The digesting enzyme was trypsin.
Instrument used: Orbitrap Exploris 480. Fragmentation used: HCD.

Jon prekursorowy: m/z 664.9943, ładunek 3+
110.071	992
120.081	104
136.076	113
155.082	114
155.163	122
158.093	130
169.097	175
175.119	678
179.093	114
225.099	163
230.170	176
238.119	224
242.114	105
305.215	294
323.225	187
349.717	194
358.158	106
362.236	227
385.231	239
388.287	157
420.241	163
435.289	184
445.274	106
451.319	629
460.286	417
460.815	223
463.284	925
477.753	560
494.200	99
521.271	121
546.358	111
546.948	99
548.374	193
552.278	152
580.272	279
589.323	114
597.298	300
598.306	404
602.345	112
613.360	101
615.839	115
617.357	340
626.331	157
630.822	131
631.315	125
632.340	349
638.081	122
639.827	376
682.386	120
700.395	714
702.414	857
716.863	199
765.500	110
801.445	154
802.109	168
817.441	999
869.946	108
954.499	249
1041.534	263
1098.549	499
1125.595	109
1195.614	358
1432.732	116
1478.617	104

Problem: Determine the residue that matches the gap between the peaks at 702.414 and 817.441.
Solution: Gap: 115.027 | Match: aspartate (D) | Residue mass: 115.027

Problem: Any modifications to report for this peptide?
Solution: Modified: yes (a TMTpro tag on the N-terminus and phosphorylation on T5).

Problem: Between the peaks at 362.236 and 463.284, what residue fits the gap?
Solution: The interval measures 101.048 and matches threonine (T), residue mass 101.048.

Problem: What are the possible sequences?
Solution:
1) [TMTpro]-GTPGT[Phospho]PGSHDLETALR (prob. 99%)

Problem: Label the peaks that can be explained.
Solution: {"110.07": "H immonium", "155.08": "internal PG", "158.09": "y1-NH3+", "175.12": "y1+", "225.10": "internal SH", "242.11": "internal PGS", "305.22": "cleaved tag", "358.16": "internal DLE", "362.24": "b1+", "435.29": "a2+", "445.27": "b2-H2O+", "460.29": "y4+", "463.28": "b2+", "477.75": "y8++", "494.20": "internal PGSHD", "521.27": "y9++", "597.30": "b10-H3PO4++", "598.31": "y11++", "617.36": "b4+", "632.34": "precursor-H3PO4+++", "639.83": "y12-H3PO4++", "700.40": "b5-H3PO4+", "702.41": "y6+", "716.86": "y14-H3PO4++", "817.44": "y7+", "954.50": "y8+", "1041.53": "y9+", "1098.55": "y10+", "1195.61": "y11+"}

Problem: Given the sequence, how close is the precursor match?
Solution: By calculation the m/z is 664.9952, which means an error of -1.4 ppm.